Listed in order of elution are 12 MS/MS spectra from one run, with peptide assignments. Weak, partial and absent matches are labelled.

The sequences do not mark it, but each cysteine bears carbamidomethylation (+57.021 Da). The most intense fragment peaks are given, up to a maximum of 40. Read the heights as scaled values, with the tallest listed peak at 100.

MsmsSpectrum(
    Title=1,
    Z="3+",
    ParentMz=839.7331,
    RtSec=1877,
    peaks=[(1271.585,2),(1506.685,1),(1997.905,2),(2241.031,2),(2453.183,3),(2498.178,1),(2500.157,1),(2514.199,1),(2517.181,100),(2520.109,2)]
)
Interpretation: YIDKSYIQ[Deamidated]SFPNQGHTM[Oxidation]NASAK
Probability: 0.25
Other possibilities: YIDKSYIQSFPNQGHTM[Oxidation]NASAK selected as M+1, 0.20
Identified fragments, assuming the first: 1271.59 (y12) | 1997.91 (y18) | 2241.03 (y20) | 2517.18 (parent)

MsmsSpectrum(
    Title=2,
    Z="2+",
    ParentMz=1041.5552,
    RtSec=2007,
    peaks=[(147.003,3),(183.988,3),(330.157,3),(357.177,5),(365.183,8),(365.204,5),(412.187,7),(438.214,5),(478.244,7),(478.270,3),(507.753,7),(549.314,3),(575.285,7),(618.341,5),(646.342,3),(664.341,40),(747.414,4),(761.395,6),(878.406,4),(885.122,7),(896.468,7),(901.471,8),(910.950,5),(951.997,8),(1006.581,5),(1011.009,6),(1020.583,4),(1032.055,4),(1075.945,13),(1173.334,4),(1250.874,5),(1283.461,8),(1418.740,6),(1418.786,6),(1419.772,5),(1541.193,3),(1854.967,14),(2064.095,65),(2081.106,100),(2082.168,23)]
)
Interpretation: VQHIAN[Deamidated]PPADGSSIAYTLVK
Probability: 0.65
Identified fragments: 478.27 (b4) | 549.31 (b5) | 646.34 (b6-H2O) | 664.34 (b6) | 761.40 (b7) | 1020.58 (y10-H2O) | 1418.74 (y14) | 1854.97 (y18)

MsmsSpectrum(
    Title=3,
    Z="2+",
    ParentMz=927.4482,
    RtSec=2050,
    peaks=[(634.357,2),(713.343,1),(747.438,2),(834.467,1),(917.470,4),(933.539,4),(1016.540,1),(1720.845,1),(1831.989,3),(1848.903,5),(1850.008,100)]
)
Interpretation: no reliable match

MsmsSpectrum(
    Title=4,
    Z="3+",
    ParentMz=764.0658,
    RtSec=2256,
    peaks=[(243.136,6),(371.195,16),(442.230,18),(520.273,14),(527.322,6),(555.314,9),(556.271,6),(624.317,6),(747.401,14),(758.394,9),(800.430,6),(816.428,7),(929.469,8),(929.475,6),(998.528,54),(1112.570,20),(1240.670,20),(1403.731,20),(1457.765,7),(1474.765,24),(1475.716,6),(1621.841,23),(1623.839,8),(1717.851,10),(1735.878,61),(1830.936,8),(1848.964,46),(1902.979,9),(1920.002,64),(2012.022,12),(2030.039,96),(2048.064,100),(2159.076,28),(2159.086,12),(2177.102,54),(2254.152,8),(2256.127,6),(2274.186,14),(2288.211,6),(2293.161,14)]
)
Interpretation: IEQALNFAYKNPT[Dehydrated]ANISASQK
Probability: 0.75
Identified fragments: 243.14 (b2) | 371.20 (b3) | 442.23 (b4) | 520.27 (y5) | 527.32 (a5) | 555.31 (b5) | 747.40 (y7) | 758.39 (parent-NH3^3+) | 800.43 (y8-H2O) | 816.43 (b7) | 929.48 (b17^2+) | 998.53 (y10) | 1112.57 (y11) | 1240.67 (y12) | 1403.73 (y13) | 1474.77 (y14) | 1621.84 (y15) | 1735.88 (y16) | 1848.96 (y17) | 1902.98 (y18-NH3) | 1920.00 (y18) | 2030.04 (y19-H2O) | 2048.06 (y19) | 2159.09 (y20-H2O) | 2177.10 (y20)

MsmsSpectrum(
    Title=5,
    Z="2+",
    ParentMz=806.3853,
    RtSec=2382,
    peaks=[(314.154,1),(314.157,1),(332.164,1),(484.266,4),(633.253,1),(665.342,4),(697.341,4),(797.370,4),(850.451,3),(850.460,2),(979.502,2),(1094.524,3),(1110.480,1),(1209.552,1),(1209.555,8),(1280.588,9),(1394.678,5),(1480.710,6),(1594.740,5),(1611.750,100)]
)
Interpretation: not identified

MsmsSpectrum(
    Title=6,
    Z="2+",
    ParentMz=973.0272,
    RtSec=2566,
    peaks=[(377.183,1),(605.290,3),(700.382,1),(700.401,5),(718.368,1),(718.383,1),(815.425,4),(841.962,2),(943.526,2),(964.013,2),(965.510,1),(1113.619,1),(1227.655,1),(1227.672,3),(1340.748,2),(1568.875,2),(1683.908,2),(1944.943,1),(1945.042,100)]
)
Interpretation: VYNLDINGLKN[Deamidated]ALSNAPK
Probability: 0.90
Theoretical neutral mass: 1944.0316 Da
Order not shown by the fragments: V1-Y2, L4-D5, G8-L9, A12-K18
Identified fragments: 377.18 (b3) | 605.29 (b5) | 700.40 (y7) | 718.38 (b6) | 815.43 (y8) | 841.96 (y16^2+) | 943.53 (y9) | 964.01 (parent-H2O^2+) | 1113.62 (y11) | 1227.66 (b11-H2O) | 1227.67 (y12) | 1340.75 (y13) | 1568.88 (y15) | 1945.04 (parent)

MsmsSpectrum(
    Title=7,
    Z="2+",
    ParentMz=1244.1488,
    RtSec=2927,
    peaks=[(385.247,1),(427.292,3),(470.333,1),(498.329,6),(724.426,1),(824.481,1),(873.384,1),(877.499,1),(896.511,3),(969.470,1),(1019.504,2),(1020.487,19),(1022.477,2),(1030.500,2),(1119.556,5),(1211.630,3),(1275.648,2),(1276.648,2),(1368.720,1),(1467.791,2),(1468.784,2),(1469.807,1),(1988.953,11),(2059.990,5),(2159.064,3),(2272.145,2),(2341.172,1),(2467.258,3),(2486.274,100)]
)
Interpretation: TLIVAPQTAGCVGVVPM[Oxidation]Q[Deamidated]CLQVK selected as M+1
Probability: 0.75
Other possibilities: TLIVAPQ[Deamidated]TAGCVGVVPM[Oxidation]QCLQVK selected as M+1, 0.15
Identified fragments, assuming the first: 427.29 (b4) | 470.33 (a5) | 498.33 (b5) | 824.48 (b8) | 1020.49 (y8) | 1030.50 (y19^2+) | 1119.56 (y9) | 1211.63 (b12) | 1275.65 (y11) | 1276.65 (y11 13C) | 1988.95 (y18) | 2059.99 (y19) | 2159.06 (y20) | 2272.15 (y21) | 2486.27 (parent)

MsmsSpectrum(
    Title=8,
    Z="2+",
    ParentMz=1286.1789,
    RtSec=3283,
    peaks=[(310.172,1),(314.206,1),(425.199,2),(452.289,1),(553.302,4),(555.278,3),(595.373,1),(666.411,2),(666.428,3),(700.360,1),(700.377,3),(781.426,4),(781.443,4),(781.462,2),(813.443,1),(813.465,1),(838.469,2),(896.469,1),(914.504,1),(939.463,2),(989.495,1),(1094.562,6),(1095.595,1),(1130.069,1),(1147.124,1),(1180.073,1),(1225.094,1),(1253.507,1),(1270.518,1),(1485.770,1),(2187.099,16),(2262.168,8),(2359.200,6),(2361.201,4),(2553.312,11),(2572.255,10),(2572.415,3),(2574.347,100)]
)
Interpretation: LVTAPLAN[Deamidated]GTFNTQDLTLFKDYK
Probability: 0.98
Theoretical neutral mass: 2570.3268 Da
Order not shown by the fragments: L1-V2, P5-L6, T10-F11, N12-L16, Y22-K23
Identified fragments: 310.17 (y2) | 314.21 (b3) | 425.20 (y3) | 553.30 (y4) | 555.28 (int PLAN[Deamidated]GT) | 595.37 (b6) | 666.41 (b7) | 700.36 (y5) | 781.44 (b8) | 813.44 (y6) | 838.47 (b9) | 914.50 (y7) | 1180.07 (y21^2+) | 1485.77 (y12) | 2187.10 (y19) | 2262.17 (b21) | 2359.20 (y21)

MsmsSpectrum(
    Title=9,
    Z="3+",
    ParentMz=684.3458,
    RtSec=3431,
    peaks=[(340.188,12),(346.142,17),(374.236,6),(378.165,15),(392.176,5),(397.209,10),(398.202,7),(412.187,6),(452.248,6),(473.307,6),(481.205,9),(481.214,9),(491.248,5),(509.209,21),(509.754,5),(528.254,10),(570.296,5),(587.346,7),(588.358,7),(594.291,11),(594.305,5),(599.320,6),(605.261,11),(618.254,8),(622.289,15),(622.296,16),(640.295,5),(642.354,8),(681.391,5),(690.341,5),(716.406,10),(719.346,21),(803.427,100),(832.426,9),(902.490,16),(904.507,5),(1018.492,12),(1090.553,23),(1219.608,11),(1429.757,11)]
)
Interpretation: MVN[Deamidated]YIPIEGMVSQ[Deamidated]NVLNK
Probability: 0.85
Other possibilities: MVN[Deamidated]YIPIEGMVSQN[Deamidated]VLNK, 0.05
Theoretical neutral mass: 2050.0115 Da
Order not shown by the fragments: M1-N3, L16-K18
Identified fragments, assuming the first: 340.19 (int PIE) | 346.14 (b3) | 374.24 (y3) | 378.17 (int VN[Deamidated]Y) | 397.21 (int PIEG) | 473.31 (y4) | 481.21 (a4) | 491.25 (int VN[Deamidated]YI) | 509.21 (b4) | 587.35 (y5) | 594.29 (a5) | 605.26 (b5-NH3) | 622.29 (b5) | 716.41 (y6) | 719.35 (b6) | 803.43 (y7) | 832.43 (b7) | 902.49 (y8) | 1018.49 (b9) | 1090.55 (y10) | 1219.61 (y11) | 1429.76 (y13)

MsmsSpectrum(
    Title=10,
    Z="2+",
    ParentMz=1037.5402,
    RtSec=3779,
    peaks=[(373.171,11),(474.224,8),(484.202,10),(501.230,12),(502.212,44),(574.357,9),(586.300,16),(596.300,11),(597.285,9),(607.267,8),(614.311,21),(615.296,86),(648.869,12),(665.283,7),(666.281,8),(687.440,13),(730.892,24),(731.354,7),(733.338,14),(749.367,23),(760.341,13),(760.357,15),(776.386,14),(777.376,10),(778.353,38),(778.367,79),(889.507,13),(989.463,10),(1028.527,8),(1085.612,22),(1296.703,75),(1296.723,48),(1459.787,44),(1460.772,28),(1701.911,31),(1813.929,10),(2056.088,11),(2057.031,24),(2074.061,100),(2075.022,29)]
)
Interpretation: N[Deamidated]SGIQ[Deamidated]IYPNPVSDILNVTK
Probability: 0.90
Theoretical neutral mass: 2073.0630 Da
Order not shown by the fragments: N1-I4, P8-N9, P10-V11, S12-D13, L15-K19
Identified fragments: 373.17 (b4) | 474.22 (a5) | 484.20 (b5-H2O) | 502.21 (b5) | 574.36 (y5) | 597.29 (b6-H2O) | 615.30 (b6) | 648.87 (y12^2+) | 687.44 (y6) | 760.36 (b7-H2O) | 778.37 (b7) | 889.51 (y8) | 989.46 (b9) | 1028.53 (parent-H2O^2+) | 1085.61 (y10) | 1296.72 (y12) | 1459.79 (y13) | 1701.91 (y15)

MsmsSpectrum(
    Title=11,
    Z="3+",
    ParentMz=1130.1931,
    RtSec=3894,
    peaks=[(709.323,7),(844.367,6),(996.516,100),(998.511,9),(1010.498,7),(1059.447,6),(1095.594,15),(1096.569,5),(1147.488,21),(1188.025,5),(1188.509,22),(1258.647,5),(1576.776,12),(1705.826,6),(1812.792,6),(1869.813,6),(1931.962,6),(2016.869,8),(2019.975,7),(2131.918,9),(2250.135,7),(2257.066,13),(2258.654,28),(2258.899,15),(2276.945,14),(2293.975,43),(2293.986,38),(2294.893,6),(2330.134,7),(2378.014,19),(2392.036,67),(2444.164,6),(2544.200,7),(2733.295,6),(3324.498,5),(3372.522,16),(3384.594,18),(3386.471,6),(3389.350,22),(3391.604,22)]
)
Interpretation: ETQNANWTNFYSNIQ[Deamidated]GFNYVPGYEYVLR
Probability: 0.85
Other possibilities: ETQNANWTNFYSN[Deamidated]IQGFNYVPGYEYVLR, 0.05
Theoretical neutral mass: 3387.5473 Da
Order not shown by the fragments: E1-W7, F10-Y11, S12-I14, P21-R28
Identified fragments, assuming the first: 709.32 (int PGYEYV) | 844.37 (b7) | 996.52 (y8) | 1010.50 (y17^2+) | 1059.45 (b9) | 1095.59 (y9) | 1188.51 (b10-H2O) | 1258.65 (y10) | 1576.78 (y13) | 1705.83 (y14) | 1812.79 (b15) | 1869.81 (b16) | 2016.87 (b17) | 2019.98 (y17) | 2276.95 (b19-NH3) | 2293.98 (b19) | 2330.13 (y19) | 2444.16 (y20)

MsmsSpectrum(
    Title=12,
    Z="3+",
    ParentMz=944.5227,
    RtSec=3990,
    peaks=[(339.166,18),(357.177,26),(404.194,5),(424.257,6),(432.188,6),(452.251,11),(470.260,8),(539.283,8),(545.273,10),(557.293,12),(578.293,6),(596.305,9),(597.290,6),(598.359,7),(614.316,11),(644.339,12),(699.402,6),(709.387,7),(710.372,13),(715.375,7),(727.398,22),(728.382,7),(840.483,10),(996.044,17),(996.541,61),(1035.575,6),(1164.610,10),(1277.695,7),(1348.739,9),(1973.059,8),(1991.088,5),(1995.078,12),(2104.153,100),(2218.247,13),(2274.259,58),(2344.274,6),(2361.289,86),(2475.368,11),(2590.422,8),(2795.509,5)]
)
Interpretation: EINLSGIIPGNYIVAIETTTQ[Deamidated]TINKK
Probability: 0.40
Other possibilities: EINLSGIIPGNYIVAIETTTQTIN[Deamidated]KK, 0.40
Identified fragments, assuming the first: 339.17 (b3-H2O) | 357.18 (b3) | 432.19 (int PGNY) | 452.25 (b4-H2O) | 470.26 (b4) | 539.28 (b5-H2O) | 545.27 (int PGNYI) | 557.29 (b5) | 596.31 (b6-H2O) | 597.29 (b6-NH3) | 614.32 (b6) | 644.34 (int PGNYIV) | 699.40 (a7) | 709.39 (b7-H2O) | 710.37 (b7-NH3) | 727.40 (b7) | 840.48 (b8) | 996.54 (y18^2+) | 1035.58 (y9) | 1164.61 (y10) | 1277.70 (y11) | 1348.74 (y12) | 2218.25 (y20) | 2344.27 (y22-H2O) | 2475.37 (y23)

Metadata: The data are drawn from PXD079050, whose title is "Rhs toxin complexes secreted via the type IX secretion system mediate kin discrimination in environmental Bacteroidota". Sample species: Chryseobacterium nematophagum. Experimental condition: material: culture supernatant (secreted proteins); genotype: wild type; time: overnight culture; extract: TCA precipitation. The digesting enzyme was trypsin. The mass spectrometer used for acquisition was timsTOF HT.